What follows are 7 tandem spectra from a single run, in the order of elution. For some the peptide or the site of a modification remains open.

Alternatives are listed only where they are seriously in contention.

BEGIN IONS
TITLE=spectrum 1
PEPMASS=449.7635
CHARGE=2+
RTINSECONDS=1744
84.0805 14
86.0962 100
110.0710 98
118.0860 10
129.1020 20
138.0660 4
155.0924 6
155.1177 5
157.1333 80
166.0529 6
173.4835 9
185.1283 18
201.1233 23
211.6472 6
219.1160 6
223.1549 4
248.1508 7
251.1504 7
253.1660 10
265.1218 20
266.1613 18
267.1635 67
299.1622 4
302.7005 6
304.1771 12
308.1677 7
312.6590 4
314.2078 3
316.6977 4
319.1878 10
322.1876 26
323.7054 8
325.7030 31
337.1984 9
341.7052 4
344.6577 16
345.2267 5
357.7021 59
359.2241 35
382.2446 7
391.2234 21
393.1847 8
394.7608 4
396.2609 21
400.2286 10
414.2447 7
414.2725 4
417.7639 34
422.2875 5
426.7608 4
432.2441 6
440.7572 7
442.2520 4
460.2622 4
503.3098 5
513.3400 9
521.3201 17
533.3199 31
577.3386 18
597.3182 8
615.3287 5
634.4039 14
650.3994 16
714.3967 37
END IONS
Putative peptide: ALHKAIM[+15.9949]V - strong
Assigned peaks: imm. K-NH3 = 84.0805; imm. L/I = 86.0962; imm. H = 110.0710; y1 = 118.0860; a2 = 157.1333; b2 = 185.1283; y2-CH4SO = 201.1233; LH-CO internal = 223.1549; LH internal = 251.1504; y2 = 265.1218; HK internal = 266.1613; b3-H2O = 304.1771; y3-CH4SO = 314.2078; b3 = 322.1876; y6-CH4SO^2 = 325.7030; HKA internal = 337.1984; y6^2 = 357.7021; y7-CH4SO^2 = 382.2446; b7^2 = 391.2234; y7^2 = 414.2447; p-CH4SO^2 = 417.7639; p-H2O^2 = 440.7572; KAIM[+15.9949] internal = 460.2622; b5-H2O = 503.3098; y5-CH4SO = 513.3400; b5 = 521.3201; y5 = 577.3386; b6 = 634.4039; y6-CH4SO = 650.3994; y6 = 714.3967

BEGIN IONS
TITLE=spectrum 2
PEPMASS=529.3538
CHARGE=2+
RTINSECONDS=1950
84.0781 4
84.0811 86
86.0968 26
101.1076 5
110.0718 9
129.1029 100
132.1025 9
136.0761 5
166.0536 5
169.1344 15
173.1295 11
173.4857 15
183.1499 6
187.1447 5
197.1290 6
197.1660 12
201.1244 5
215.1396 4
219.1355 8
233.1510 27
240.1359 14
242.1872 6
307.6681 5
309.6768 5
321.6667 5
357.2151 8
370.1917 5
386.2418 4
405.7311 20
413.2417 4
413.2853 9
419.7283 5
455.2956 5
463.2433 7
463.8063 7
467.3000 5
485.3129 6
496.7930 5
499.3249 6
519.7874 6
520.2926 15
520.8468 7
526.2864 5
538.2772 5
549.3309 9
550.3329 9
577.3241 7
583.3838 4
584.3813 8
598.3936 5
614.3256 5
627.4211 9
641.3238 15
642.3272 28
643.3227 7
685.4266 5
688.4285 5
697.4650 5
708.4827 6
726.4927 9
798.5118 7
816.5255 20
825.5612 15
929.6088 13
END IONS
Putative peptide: KIKEKVVTL - very strong
Assigned peaks: imm. K-NH3 = 84.0811; imm. L/I = 86.0968; a1 = 101.1076; y1 = 132.1025; y2-H2O = 215.1396; y2 = 233.1510; b2 = 242.1872; EKV internal = 357.2151; KEK internal = 386.2418; b7^2 = 413.2853; b8-NH3^2 = 455.2956; b8^2 = 463.8063; KEKV internal = 485.3129; b4 = 499.3249; p-NH3^2 = 520.8468; b5 = 627.4211; y6 = 688.4285; b6-H2O = 708.4827; b6 = 726.4927; y7-H2O = 798.5118; y7 = 816.5255; b7 = 825.5612; y8 = 929.6088

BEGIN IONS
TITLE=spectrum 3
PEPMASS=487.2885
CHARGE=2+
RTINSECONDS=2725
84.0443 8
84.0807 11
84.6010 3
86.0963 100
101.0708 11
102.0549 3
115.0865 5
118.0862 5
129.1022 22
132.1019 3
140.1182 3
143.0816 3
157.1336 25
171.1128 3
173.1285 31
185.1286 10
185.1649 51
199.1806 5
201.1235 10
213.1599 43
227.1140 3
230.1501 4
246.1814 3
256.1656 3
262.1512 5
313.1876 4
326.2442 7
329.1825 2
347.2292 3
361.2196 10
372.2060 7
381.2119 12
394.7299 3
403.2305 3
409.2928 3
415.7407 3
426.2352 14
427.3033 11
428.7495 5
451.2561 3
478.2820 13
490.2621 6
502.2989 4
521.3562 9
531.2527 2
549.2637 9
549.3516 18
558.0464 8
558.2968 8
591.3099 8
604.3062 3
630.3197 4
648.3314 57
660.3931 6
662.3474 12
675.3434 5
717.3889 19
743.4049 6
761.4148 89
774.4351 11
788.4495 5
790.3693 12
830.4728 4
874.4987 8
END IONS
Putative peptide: VLLGTESRV - very strong
Assigned peaks: imm. E-H2O = 84.0443; imm. L/I = 86.0963; imm. E = 102.0549; y1 = 118.0862; LG internal = 171.1128; a2 = 185.1649; b2 = 213.1599; b3 = 326.2442; y3 = 361.2196; y7-H2O^2 = 372.2060; y7^2 = 381.2119; b8^2 = 428.7495; p-H2O^2 = 478.2820; y4 = 490.2621; y5 = 591.3099; y6-H2O = 630.3197; y6 = 648.3314; y7-H2O = 743.4049; y7 = 761.4148; y8 = 874.4987
Likely interfering peptide: ALQAIETKV, charge 2, m/z 486.79; its peaks: b2 = 185.1286; y2 = 246.1814; b3 = 313.1876; y3 = 347.2292; y6 = 660.3931; y7 = 788.4495

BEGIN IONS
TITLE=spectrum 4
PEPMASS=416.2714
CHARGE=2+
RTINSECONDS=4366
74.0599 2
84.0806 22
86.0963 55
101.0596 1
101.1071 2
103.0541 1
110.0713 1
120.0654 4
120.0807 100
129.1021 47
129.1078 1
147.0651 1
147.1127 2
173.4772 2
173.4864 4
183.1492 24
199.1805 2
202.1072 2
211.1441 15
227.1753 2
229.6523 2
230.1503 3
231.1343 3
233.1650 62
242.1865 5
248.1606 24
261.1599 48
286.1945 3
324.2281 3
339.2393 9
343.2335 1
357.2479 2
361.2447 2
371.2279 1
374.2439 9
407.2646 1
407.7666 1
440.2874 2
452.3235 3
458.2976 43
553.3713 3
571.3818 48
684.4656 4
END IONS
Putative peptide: not identified

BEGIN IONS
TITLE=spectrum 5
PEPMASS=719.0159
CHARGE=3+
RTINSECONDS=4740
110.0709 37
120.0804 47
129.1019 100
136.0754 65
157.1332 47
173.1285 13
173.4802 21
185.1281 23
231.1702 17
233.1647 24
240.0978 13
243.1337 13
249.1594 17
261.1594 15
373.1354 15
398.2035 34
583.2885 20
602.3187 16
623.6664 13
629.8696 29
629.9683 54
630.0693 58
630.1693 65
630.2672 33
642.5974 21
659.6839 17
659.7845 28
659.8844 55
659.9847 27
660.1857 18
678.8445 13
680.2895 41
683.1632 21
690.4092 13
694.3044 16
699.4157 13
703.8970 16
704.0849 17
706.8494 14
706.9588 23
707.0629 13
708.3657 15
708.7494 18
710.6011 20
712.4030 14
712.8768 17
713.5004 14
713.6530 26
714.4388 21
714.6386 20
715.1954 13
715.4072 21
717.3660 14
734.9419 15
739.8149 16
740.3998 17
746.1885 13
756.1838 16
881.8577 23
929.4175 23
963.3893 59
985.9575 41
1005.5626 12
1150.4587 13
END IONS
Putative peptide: none found

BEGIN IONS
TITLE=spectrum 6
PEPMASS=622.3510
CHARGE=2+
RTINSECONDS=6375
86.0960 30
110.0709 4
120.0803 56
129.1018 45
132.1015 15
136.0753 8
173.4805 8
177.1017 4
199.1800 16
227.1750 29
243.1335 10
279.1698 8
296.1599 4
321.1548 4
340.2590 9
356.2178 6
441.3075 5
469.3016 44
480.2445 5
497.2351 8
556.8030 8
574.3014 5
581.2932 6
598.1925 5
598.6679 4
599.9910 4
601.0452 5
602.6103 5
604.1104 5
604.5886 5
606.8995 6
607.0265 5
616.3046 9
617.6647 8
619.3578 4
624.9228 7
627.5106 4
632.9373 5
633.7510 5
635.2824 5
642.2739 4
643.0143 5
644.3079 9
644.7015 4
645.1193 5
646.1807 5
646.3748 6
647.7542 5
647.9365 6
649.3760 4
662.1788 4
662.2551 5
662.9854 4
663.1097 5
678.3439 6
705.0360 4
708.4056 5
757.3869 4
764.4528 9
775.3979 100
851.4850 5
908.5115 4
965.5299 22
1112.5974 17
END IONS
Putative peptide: none found

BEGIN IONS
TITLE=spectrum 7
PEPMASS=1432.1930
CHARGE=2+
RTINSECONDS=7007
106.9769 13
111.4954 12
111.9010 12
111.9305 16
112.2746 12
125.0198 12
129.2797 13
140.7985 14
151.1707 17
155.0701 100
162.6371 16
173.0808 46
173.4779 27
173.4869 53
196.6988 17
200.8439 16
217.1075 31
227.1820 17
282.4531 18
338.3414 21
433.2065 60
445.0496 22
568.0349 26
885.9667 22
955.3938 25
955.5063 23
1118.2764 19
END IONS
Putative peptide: no reliable match

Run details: Taxon: Homo sapiens. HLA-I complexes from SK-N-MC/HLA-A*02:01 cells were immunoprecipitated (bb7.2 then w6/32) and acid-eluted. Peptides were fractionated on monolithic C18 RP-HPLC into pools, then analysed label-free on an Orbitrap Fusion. The sample: run type: fraction series; strain: SK-N-MC expressing HLA-A*02:01; material: cells; health: Ewing sarcoma; treatment: interferon gamma; dose: 100 IU/mL; time: 24 h; extract: HLA class I peptides (bb7.2 immunoprecipitation); fraction: 6. The peptides were analyzed without enzymatic digestion. Instrument used: Orbitrap Fusion. Fragmentation used: HCD.